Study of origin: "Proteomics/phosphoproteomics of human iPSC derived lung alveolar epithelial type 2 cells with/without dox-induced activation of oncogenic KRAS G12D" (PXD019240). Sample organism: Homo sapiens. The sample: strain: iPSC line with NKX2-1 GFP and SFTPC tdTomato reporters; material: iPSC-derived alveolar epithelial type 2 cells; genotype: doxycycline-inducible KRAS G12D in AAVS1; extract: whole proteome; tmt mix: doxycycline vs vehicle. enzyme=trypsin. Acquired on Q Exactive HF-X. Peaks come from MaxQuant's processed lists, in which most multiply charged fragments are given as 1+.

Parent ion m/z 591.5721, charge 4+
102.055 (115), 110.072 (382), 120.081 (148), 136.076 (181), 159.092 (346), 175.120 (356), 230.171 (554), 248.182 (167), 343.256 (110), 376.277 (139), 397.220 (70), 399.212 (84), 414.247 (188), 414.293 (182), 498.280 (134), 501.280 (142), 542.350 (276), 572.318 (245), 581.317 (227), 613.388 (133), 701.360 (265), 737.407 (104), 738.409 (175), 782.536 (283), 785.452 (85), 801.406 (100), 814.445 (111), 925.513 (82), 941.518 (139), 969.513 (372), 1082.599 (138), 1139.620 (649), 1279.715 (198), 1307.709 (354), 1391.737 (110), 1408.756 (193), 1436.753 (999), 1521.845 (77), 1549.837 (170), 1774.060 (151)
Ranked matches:
#1 [+229.1629]-REPYGHLGPAELLEASPAAR (99%)
Mods: a TMT 6/10/11-plex tag on the N-terminus
Elemental formula: C102[13C]4H168N29[15N]O31
Calculated mass: 2362.2596 Da
Mass error: -0.1 ppm
Share of listed intensity explained: 67%
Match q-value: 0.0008
Measured neutral mass: 2362.259 Da
Stretches of unproven order: R1-H6, P9-A10, P17-A19
Fragment assignments: imm E (102.055), imm H (110.072), imm Y (136.076), y_1 (175.120), intact tag (230.171), y_4-NH3 (397.220), y_8-NH3^2 (399.212), y_4 (414.247), y_5 (501.280), y_6 (572.318), y_7 (701.360), y_8 (814.445), a_6 (941.518), b_6 (969.513), b_7 (1082.599), b_8 (1139.620), a_10 (1279.715), b_10 (1307.709), a_11 (1408.756), b_11 (1436.753), a_12 (1521.845), b_12 (1549.837)